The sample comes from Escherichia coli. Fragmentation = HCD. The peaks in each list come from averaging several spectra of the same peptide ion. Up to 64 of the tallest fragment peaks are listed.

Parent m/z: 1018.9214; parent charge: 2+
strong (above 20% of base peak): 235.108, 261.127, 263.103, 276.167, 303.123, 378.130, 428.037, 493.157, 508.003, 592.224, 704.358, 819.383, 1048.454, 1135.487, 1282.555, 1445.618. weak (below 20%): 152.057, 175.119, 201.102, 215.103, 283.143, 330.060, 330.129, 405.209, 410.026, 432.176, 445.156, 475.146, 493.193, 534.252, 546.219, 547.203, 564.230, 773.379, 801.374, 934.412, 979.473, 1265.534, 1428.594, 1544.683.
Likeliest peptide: DFDDVYFSNDN[Deamidated]GLEETR, high, 99%
Calculated monoisotopic mass: 2035.8283 Da
Matched intensity: 81%
Backbone bonds with an ion: 14 of 16
Source protein: tRNA 5-methylaminomethyl-2-thiouridine biosynthesis bifunctional protein MnmC (mnmC, P77182)
Residues: 23-39
What each peak is:
704.358  y(6)
1445.618  y(12)
1282.555  y(11)
1135.487  y(10)
493.157  b(4)
235.108  a(2)
819.383  y(7)
263.103  b(2)
378.130  b(3)
592.224  b(5)
276.167  y(2)
1048.454  y(9)
564.230  a(5)
330.129  internal-DDV
405.209  y(3)
175.119  y(1)
934.412  y(8)
801.374  y(7)-H2O
534.252  y(4)
1265.534  y(11)-NH3
475.146  b(4)-H2O
493.193  internal-DDVY
1544.683  y(13)
1428.594  y(12)-NH3
215.103  internal-DV